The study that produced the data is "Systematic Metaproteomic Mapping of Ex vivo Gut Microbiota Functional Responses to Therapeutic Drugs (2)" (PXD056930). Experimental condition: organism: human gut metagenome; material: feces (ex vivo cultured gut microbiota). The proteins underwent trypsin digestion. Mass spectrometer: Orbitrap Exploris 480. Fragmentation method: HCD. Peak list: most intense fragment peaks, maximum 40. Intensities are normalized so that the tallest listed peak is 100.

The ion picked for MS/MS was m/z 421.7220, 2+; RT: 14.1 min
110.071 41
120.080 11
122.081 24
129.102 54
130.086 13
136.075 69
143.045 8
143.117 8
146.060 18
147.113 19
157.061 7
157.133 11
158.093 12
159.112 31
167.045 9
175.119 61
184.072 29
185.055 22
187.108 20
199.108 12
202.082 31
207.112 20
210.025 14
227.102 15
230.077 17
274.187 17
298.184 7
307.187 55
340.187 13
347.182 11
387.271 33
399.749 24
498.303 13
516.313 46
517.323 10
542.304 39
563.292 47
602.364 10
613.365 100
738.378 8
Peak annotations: y1 = 175.12 | y2 = 274.19 | y3 = 387.27 | y4 = 516.31 | y5 = 613.37 | y5 2+ = 307.19 | b2 = 230.08 | y1-NH3 = 158.09 | y4-H2O = 498.30 | y5-H2O 2+ = 298.18 | a2 = 202.08 | internal PEL = 340.19
Putative peptide: NDPELVR
Estimated confidence: almost certain
Modified residues: none
Chemical formula: C35H59N11O13
Monoisotopic mass: 841.4294 Da
Bond coverage: 5 of 6
Measured neutral mass: 841.429 Da
Order taken from the database: N1-D2